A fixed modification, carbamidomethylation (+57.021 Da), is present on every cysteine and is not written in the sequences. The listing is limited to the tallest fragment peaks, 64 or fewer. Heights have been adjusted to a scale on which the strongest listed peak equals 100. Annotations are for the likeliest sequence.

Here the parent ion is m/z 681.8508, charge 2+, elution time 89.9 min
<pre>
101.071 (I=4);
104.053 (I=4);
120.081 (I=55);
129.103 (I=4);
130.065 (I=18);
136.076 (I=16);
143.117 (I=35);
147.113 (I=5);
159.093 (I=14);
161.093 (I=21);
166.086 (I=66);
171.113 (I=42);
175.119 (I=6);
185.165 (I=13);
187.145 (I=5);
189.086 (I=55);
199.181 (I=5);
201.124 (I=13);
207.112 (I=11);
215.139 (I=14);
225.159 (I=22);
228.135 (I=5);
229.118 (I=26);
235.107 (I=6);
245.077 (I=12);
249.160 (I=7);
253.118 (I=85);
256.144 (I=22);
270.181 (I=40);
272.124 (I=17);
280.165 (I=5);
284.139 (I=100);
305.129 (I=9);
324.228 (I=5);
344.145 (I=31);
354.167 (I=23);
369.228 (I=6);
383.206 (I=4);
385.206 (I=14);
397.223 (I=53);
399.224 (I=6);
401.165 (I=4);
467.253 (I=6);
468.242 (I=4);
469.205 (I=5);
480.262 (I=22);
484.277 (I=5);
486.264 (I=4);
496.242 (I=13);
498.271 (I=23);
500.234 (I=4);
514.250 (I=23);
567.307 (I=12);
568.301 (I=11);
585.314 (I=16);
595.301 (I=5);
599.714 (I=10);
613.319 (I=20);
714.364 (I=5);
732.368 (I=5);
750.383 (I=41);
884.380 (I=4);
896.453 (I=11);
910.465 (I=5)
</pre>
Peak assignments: [(166.09, "y1 +F"), (253.12, "y2 +S"), (354.17, "y3 +T"), (467.25, "y4 +I"), (750.38, "y6 +PW"), (171.11, "b2 +GL"), (270.18, "b3 +V"), (399.22, "b4 +E"), (514.25, "b5 +D"), (613.32, "b6 +V"), (896.45, "b8 +PW"), (235.11, "y2-18"), (732.37, "y6-18"), (496.24, "b5-18"), (143.12, "a2"), (161.09, "internal TS-28"), (187.15, "internal IT-28"), (189.09, "internal TS"), (201.12, "internal VE-28"), (215.14, "internal IT"), (229.12, "internal VE"), (245.08, "internal ED"), (256.14, "internal PW-28"), (284.14, "internal PW"), (344.15, "internal VED"), (383.21, "internal VPW"), (397.22, "internal PWI"), (498.27, "internal PWIT"), (120.08, "imm F"), (159.09, "imm W")]
Peptide call: GLVEDVPWITSF
Certainty: 99%
Mods: none
Formula: C65H95N13O19
Calculated monoisotopic mass: 1361.6867 Da
Explained intensity: 75%
Bonds covered: 9 of 11
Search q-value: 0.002
Neutral mass: 1361.687 Da
Termini: one end was not made by the enzyme
Residues the ladder does not order: G1-L2, P7-W8

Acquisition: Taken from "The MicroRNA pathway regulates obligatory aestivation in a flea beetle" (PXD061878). Species of origin: Psylliodes chrysocephalus. Protease: trypsin. Measured on Q Exactive (HCD).